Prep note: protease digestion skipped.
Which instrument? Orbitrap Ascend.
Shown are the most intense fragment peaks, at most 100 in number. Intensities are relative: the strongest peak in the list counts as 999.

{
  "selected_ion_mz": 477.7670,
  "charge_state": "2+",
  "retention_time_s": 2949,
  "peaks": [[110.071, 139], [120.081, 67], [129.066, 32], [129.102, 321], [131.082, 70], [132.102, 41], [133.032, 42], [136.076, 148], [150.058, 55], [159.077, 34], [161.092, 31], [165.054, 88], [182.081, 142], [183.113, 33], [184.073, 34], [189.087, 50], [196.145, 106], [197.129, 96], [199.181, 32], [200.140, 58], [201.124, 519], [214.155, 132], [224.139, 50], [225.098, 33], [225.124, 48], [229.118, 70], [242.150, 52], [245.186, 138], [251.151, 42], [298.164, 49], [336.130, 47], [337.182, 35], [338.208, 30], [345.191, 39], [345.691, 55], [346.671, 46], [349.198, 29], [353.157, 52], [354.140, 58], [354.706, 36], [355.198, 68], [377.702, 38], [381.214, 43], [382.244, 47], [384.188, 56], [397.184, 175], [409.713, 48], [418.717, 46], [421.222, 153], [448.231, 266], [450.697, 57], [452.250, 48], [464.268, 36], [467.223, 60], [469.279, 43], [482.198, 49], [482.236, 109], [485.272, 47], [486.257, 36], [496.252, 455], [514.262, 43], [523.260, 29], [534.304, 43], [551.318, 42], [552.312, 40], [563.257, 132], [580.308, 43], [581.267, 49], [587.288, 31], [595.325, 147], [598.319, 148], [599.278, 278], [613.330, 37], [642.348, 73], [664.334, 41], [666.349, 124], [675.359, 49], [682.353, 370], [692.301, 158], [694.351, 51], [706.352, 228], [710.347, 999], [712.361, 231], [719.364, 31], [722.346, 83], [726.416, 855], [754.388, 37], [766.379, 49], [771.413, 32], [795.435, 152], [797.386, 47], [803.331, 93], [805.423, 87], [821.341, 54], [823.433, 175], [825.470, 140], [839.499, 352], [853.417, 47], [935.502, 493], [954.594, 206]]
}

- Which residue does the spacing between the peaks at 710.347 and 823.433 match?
  gap=113.086; residue=leucine or isoleucine (L/I); residue mass=113.084

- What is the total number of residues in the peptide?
  Residues: 8.

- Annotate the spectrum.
  132.102 is y1 +I | 245.186 is y2 +L | 382.244 is y3 +H | 469.279 is y4 +S | 598.319 is y5 +E | 726.416 is y6 +K | 839.499 is y7 +I | 229.118 is b2 +DI | 486.257 is b4 +KE | 710.347 is b6 +SH | 823.433 is b7 +L | 580.308 is y5-H2O | 354.706 is y6-H2O++ | 355.198 is y6-NH3++ | 346.671 is b6-H2O++ | 805.423 is b7-H2O | 201.124 is a2 | 682.353 is a6 | 795.435 is a7 | 336.130 is internal ESH-H2O | 354.140 is internal ESH | 467.223 is internal ESHL | 482.236 is internal KESH | 110.071 is immonium H

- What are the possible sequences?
  DIKESHLI (confident)
Further peaks fit a co-eluting peptide: EERVPEEDSRW (3+), giving 448.231 is y3 | 514.262 is b4 | 563.257 is y4 | 692.301 is y5 | 821.341 is y6